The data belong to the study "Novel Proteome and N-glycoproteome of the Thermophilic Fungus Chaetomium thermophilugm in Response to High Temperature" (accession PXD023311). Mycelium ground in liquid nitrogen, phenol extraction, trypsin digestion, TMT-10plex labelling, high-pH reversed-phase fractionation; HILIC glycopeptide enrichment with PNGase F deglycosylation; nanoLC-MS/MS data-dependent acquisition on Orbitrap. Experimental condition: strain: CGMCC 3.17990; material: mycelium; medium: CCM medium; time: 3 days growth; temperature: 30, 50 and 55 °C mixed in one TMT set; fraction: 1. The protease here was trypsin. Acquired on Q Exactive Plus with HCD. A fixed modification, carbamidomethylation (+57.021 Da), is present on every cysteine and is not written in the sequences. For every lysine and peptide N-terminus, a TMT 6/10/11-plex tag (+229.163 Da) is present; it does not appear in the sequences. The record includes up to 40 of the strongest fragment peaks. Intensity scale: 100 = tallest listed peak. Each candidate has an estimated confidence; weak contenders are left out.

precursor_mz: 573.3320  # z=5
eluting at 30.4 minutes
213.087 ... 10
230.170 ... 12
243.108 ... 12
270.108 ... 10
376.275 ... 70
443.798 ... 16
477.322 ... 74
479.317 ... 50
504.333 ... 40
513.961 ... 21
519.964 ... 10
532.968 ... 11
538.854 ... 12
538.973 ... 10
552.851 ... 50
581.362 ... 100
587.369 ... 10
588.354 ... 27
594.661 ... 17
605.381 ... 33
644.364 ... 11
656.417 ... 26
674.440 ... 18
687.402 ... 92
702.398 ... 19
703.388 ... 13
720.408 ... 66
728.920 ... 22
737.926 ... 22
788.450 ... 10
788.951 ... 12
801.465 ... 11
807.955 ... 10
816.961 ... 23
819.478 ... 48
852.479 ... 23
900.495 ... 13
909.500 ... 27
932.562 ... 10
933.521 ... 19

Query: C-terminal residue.
It is lysine (K).

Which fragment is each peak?
  213.087 int PD
  230.170 cleaved tag
  243.108 int GAN
  270.108 int GPD
  376.275 y1
  443.798 b3(2+)
  477.322 y2
  479.317 b4(2+)
  552.851 b5(2+)
  581.362 b6(2+)
  587.369 y3-H2O
  588.354 y3-NH3
  605.381 y3
  687.402 b8(2+)
  702.398 y4-H2O
  703.388 y4-NH3
  720.408 y4
  728.920 b9-H2O(2+)
  737.926 b9(2+)
  788.450 b10(2+)
  788.951 b10(2+)+i
  801.465 y5-H2O
  807.955 b11-H2O(2+)
  816.961 b11(2+)
  819.478 y5
  852.479 b12(2+)
  900.495 b13-H2O(2+)
  909.500 b13(2+)
  932.562 y6

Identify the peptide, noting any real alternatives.
KIWAFGPDTTGANLLVDQTK
Confidence in the match: firm, 99%
Probably co-isolated: DVVLYNLGIGAK, charge 3, m/z 574.02; its peaks: y3 504.333, b4 656.417, y5 674.440, b6 933.521